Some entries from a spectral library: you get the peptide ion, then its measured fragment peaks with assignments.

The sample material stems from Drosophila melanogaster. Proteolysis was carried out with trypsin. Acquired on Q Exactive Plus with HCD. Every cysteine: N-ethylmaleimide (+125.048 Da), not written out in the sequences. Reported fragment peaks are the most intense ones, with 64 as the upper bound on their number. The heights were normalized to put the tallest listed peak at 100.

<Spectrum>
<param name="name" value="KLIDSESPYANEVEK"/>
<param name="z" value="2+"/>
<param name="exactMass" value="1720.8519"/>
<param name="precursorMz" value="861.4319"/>
<mz_array>1770.778 1593.770 1575.760 1543.486 1480.683 1446.718 1410.654 1367.594 1347.649 1305.608 1290.522 1252.568 1226.528 1225.512 1189.472 1188.468 1165.533 1162.518 1125.478 1124.472 1036.498 949.462 945.385 852.431 845.004 838.860 821.879 809.352 800.353 797.425 789.880 788.331 773.405 750.344 686.376 674.325 618.314 613.765 594.290 470.298 455.195 446.204 431.263 403.270 375.224 355.270 318.181 286.177 276.156 258.145 247.145 242.187 240.134 234.145 225.160 219.149 215.140 197.165 175.119 157.134 147.113 130.086 129.102 120.081</mz_array>
<intensity_array>10 15 14 9 35 16 13 42 12 10 35 41 29 19 29 14 13 15 25 15 50 57 19 31 9 22 18 14 10 76 13 12 26 10 20 19 10 15 10 21 9 11 13 19 21 22 100 9 21 15 54 22 10 35 14 33 11 15 9 21 25 11 73 33</intensity_array>
<label>"" "y14" "b14" "" "y13" "b13" "" "y12" "b12" "" "" "y11" "" "" "" "" "y10" "" "" "" "y9" "y8" "" "precursor-H2O^2+" "" "" "" "" "" "" "" "" "b7" "" "b6" "b12^2+" "y5" "" "" "b4" "" "internal PYAN" "" "" "y3" "b3" "" "" "y2" "y2-H2O" "" "b2" "" "" "b2-NH3" "" "" "" "" "" "y1" "y1-NH3" "y1-H2O" ""</label>
</Spectrum>
Certainty: confident

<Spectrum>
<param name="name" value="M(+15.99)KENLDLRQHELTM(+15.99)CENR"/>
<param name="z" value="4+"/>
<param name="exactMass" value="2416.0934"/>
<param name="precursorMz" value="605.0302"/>
<mz_array>1007.428 894.344 879.519 830.417 830.347 808.481 793.294 773.388 762.389 747.335 729.300 716.334 714.996 709.412 708.994 705.846 683.336 659.337 649.873 646.263 641.323 627.327 602.781 600.780 600.529 596.306 595.311 589.282 589.032 585.031 584.780 583.286 559.320 557.596 551.926 551.594 547.265 536.270 530.261 512.272 508.593 504.220 499.261 470.899 447.677 439.784 427.883 418.205 397.153 389.222 384.188 332.680 289.162 288.203 276.167 228.135 224.504 216.099 215.139 201.124 200.140 197.129 175.119 169.134</mz_array>
<intensity_array>13 53 25 19 33 24 40 46 12 49 22 14 24 27 14 28 25 28 19 47 22 18 12 25 42 20 60 56 38 19 19 12 14 100 24 20 14 38 12 13 19 12 18 48 22 12 14 19 16 18 13 22 26 17 22 15 16 14 14 14 13 22 45 13</intensity_array>
<label>"y7" "y6" "" "" "y6-CH4SO" "" "y5" "" "b12^2+" "b6" "y5-CH4SO" "" "" "" "" "b11^2+" "b6-CH4SO" "" "" "y4" "b10^2+" "" "" "precursor-NH3^4+" "precursor-H2O^4+" "" "" "precursor-CH4SO^4+ isotope" "precursor-CH4SO^4+" "" "" "" "" "y12^3+" "" "" "" "" "" "" "b12^3+" "y7^2+" "" "b11^3+" "y6^2+" "" "b10^3+" "y3" "y5^2+" "" "" "" "y2" "" "" "internal NL" "" "" "internal LT" "" "internal NL-CO" "internal LT-H2O" "y1" ""</label>
</Spectrum>
Certainty: confident

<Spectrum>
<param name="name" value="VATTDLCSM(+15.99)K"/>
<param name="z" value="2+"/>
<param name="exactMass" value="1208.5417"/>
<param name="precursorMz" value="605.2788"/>
<mz_array>1110.485 1039.443 1000.507 980.510 975.442 938.395 932.483 874.399 837.349 833.416 773.348 729.391 722.321 705.355 634.319 609.238 596.273 583.971 564.277 549.283 546.738 502.216 500.758 456.087 414.741 406.071 381.180 380.057 379.222 339.052 338.044 320.035 290.024 277.119 272.160 268.003 249.124 249.112 228.135 211.144 203.103 201.124 187.145 185.092 183.149 175.119 175.108 173.092 171.113 147.113 143.118 136.076 130.087 129.103 120.081 119.049 110.072 102.056 101.071 97.169 87.056 86.097 84.081 84.045</mz_array>
<intensity_array>17 64 61 12 30 32 18 15 44 18 13 11 22 26 13 24 24 19 19 100 23 17 17 33 10 19 13 11 24 24 54 10 11 46 13 17 30 12 21 13 15 14 16 16 32 43 12 12 86 28 69 15 17 49 35 30 31 14 13 17 12 90 34 22</intensity_array>
<label>"y9" "y8" "" "" "y8-CH4SO" "y7" "" "y7-CH4SO" "y6" "" "y6-CH4SO" "" "y5" "" "" "y4" "precursor-H2O^2+" "" "" "" "y9-H2O^2+" "" "" "" "" "" "y3" "" "" "" "" "" "" "y2-NH3" "b3" "" "" "" "" "" "" "" "" "" "" "" "" "" "b2" "y1" "a2" "" "y1-NH3" "y1-H2O" "" "" "" "" "" "" "" "L/I immonium" "K-NH3 immonium" ""</label>
</Spectrum>
Certainty: confident